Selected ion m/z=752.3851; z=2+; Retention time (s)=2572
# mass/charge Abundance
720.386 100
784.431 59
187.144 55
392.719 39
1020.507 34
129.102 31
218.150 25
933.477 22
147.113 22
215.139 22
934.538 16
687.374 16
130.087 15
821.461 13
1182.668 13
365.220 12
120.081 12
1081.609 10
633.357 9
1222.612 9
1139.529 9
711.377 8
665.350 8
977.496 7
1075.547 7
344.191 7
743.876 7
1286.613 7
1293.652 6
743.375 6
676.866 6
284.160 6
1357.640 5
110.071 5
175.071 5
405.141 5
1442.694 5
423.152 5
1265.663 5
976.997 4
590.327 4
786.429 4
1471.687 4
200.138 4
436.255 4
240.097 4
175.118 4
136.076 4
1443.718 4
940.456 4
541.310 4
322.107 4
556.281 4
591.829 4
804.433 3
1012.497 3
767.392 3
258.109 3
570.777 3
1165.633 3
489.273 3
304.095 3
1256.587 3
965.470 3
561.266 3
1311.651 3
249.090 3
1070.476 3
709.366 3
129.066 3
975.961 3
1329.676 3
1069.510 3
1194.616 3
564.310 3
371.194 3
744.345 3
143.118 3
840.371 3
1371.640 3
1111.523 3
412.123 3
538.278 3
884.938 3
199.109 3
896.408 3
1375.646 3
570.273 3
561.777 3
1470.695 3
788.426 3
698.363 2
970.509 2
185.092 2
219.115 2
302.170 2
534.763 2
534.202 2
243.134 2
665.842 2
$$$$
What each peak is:
immonium F: 120.081
y1-H2O: 129.102
y1-NH3: 130.087
y1: 147.113
b2: 175.071
y2-H2O: 200.138
y2: 218.150
b3-CH4SO: 258.109
b3-H2O: 304.095
b3: 322.107
y3: 365.220
b4-H2O: 405.141
b4: 423.152
y4: 436.255
b9++: 534.763
y9++: 541.310
b10-H2O++: 561.266
y5: 564.310
b10++: 570.273
b10++ M+1: 570.777
y10++: 591.829
y11++: 665.350
precursor-CH4SO++: 720.386
precursor-H2O++: 743.375
precursor-NH3++: 743.876
y7-NH3: 804.433
y7: 821.461
y8: 934.538
b8: 940.456
b10-CH4SO: 1075.547
y9: 1081.609
b10: 1139.529
y10-NH3: 1165.633
y10: 1182.668
b11-CH4SO: 1222.612
b11: 1286.613
b12-CH4SO: 1293.652
y11: 1329.676
b12: 1357.640
Interpretation: SSM(+15.99)TFLTRQAFAK (0.99)
Modified residues: oxidation on M3
Chemical formula: C66H106N18O20S
Monoisotopic mass: 1502.7551 Da
Precursor mass error: +0.3 ppm
Matched intensity: 48%
Protein match: RNA-splicing ligase RtcB homolog (Rtcb, Q99LF4)
Precursor neutral mass: 1502.756 Da
Order not fixed by the main ion series: T7-R8

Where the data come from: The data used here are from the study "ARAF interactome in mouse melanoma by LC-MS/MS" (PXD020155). The sample was sourced from Mus musculus. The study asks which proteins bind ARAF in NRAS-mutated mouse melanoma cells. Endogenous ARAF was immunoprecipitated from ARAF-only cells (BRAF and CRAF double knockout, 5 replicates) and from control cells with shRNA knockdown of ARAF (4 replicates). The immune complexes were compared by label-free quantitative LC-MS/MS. Digestion: trypsin. Peptides were fragmented with HCD and the spectra were recorded on Q Exactive HF-X.